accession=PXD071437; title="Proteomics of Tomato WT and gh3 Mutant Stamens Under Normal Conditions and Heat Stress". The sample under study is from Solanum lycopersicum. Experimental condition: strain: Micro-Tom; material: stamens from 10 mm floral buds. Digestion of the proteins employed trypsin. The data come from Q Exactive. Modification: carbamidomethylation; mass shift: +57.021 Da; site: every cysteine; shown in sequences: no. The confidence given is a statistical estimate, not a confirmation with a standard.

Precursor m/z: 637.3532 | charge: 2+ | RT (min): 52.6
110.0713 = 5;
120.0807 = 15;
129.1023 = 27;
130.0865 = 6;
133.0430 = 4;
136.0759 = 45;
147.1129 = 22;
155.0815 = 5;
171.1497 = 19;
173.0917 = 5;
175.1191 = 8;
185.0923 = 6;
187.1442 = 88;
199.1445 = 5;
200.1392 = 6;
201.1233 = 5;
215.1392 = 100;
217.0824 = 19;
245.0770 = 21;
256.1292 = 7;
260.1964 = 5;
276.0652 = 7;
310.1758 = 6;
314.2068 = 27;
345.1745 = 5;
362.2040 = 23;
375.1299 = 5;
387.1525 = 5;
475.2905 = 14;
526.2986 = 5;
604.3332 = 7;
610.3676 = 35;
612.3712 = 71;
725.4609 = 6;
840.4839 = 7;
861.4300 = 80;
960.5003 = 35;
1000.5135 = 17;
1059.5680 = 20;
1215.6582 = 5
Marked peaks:
147.1129: y1 +K
362.2040: y3 +NT
475.2905: y4 +I
604.3332: y5 +E
861.4300: y8 +GAE
960.5003: y9 +V
1059.5680: y10 +V
215.1392: b2 +TL
314.2068: b3 +V
129.1023: y1-18
130.0865: y1-17
345.1745: y3-17
187.1442: a2
171.1497: VV-28 internal
199.1445: VV internal
387.1525: GAEE internal
Peptide: TLVVGAEEINTK
Confidence in the match: almost certain
Modifications: none
Elemental formula: C55H96N14O20
Precursor mass error: -0.5 ppm
Share of listed intensity explained: 60%
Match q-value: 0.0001
Protein's organism: Solanum lycopersicum
Residues whose order the peaks leave open: T1-L2, G5-E7, N10-T11
Probably co-isolated: SSVCDIPPTGLK/2 at m/z 637.33, with y2 260.1964, y6 612.3712, y7 725.4609, y8 840.4839, y9 1000.5135